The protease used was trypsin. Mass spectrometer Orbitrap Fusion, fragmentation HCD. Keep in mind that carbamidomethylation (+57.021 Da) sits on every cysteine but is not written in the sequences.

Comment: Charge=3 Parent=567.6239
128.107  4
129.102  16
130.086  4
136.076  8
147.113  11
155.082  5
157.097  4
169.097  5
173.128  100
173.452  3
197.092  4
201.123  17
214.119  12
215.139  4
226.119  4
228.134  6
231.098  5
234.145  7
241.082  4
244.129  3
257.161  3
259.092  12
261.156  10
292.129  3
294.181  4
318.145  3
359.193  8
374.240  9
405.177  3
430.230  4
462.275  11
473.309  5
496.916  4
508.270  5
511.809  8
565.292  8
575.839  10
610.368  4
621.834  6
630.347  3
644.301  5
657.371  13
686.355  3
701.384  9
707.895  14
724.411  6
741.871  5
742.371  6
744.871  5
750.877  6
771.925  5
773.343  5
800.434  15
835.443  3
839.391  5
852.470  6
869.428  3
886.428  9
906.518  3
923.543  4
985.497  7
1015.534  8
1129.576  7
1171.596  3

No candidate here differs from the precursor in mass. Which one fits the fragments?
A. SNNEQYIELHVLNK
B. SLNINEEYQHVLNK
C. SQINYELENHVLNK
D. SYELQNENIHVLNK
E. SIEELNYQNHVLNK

E. Series b and y, matched ions: 5 for A, 7 for B, 6 for C, 5 for D and 15 for E.

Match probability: 99%
Peak identities: y1-18 = 129.10; y1-17 = 130.09; imm Y = 136.08; y1 = 147.11; a2 = 173.13; b2 = 201.12; internal-LN = 228.13; internal-EE-28 = 231.10; internal-EE-18 = 241.08; y2-17 = 244.13; internal-EE = 259.09; y2 = 261.16; internal-YQ = 292.13; y3 = 374.24; y4 = 473.31; y8^2+ = 508.27; y9^2+ = 565.29; y5 = 610.37; y10^2+ = 621.83; y11^2+ = 686.36; y6 = 724.41; y12-18^2+ = 741.87; y12-18^2+ iso1 = 742.37; y12^2+ = 750.88; y7-17 = 835.44; y7 = 852.47; y8 = 1015.53; y9 = 1129.58